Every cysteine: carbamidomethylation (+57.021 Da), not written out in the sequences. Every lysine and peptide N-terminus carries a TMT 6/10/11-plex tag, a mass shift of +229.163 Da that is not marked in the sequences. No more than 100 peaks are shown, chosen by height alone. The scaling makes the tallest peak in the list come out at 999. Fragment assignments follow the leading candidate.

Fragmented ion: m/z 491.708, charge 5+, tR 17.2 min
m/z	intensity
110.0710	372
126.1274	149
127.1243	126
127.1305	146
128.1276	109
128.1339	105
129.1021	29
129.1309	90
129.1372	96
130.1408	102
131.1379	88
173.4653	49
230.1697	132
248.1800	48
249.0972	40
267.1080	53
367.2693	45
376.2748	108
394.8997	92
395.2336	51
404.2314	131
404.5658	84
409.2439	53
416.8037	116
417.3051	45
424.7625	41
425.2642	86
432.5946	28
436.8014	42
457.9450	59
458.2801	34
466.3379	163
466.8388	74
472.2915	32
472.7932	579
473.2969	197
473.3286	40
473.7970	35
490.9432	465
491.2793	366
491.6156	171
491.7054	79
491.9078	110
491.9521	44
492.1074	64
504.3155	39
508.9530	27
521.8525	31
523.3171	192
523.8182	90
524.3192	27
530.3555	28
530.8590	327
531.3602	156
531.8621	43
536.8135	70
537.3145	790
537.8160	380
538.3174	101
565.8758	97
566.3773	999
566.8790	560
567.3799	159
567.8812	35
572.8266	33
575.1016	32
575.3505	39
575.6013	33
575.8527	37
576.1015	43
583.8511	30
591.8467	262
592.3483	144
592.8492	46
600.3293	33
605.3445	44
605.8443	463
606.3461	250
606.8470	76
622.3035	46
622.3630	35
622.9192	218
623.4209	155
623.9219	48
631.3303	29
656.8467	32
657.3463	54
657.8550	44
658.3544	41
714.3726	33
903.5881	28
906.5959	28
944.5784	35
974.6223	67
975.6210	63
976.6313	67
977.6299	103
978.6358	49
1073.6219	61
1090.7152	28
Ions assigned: 376.2748 = y1, 367.2693 = y2++, 416.8037 = y3++, 466.3379 = y4++, 530.8590 = y5++, 566.3773 = y6++, 622.9192 = y7++, 504.3155 = y9+++, 944.5784 = b4, 472.7932 = b4++, 1073.6219 = b5, 537.3145 = b5++, 605.8443 = b6++, 404.2314 = b6+++, 521.8525 = y5-H2O++, 491.7054 = precursor^5, 249.0972 = EH-H2O internal, 267.1080 = EH internal, 110.0710 = immonium H, 230.1697 = tag ion, 126.1274 = tag reporter, 127.1243 = tag reporter, 127.1305 = tag reporter, 128.1276 = tag reporter, 128.1339 = tag reporter, 129.1309 = tag reporter, 129.1372 = tag reporter, 130.1408 = tag reporter, 131.1379 = tag reporter, 404.5658 = b6+++ isotope, 417.3051 = y3++ isotope, 466.8388 = y4++ isotope, 473.2969 = b4++ isotope, 473.7970 = b4++ 2nd isotope, 491.9078 = precursor^5 isotope, 492.1074 = precursor^5 2nd isotope, 531.3602 = y5++ isotope, 531.8621 = y5++ 2nd isotope, 537.8160 = b5++ isotope, 538.3174 = b5++ 2nd isotope, 566.8790 = y6++ isotope, 567.3799 = y6++ 2nd isotope, 567.8812 = y6++ 3rd isotope, 606.3461 = b6++ isotope, 606.8470 = b6++ 2nd isotope, 623.4209 = y7++ isotope, 623.9219 = y7++ 2nd isotope
First choice: KLEDEHIAEVVKK
Match confidence: 99%
Other contenders: -
Modifications: only the fixed ones
Explained intensity: 69%
Cleavages seen: 9 of 12
Protein match: Cobalamin-independent methionine synthase MetE C-terminal/archaeal domain-containing protein (CTHT_0019270, G0S313)
Residues: 42-54
Protein's organism: Chaetomium thermophilum
Neutral mass: 2453.504 Da
Stretches of unproven order: K1-D4

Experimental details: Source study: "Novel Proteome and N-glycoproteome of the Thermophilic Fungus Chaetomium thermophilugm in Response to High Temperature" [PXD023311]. Sample: Thermochaetoides thermophila. Experimental condition: strain: CGMCC 3.17990; material: mycelium; medium: CCM medium; time: 3 days growth; temperature: 30, 50 and 55 °C mixed in one TMT set; fraction: 2. Digested with trypsin. Precursors were fragmented using HCD; instrument: Q Exactive Plus.